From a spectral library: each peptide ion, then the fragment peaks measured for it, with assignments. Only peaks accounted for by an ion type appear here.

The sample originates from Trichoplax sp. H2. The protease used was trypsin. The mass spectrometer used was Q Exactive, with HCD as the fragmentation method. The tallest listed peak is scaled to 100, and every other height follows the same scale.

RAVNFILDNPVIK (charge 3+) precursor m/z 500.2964
120.0808	100	imm(F)
129.1019	10	y1-H2O
130.0861	8	y1-NH3
147.1122	8	y1
361.1829	46	int. VNF
426.1936	5	int. DNPV
441.2553	34	b4
456.3186	6	y4
553.3415	5	y5-NH3
560.3289	38	a5
588.3254	50	b5
685.3903	9	y6
701.4003	6	b6
798.4684	18	y7
Estimated confidence: near certain, 99%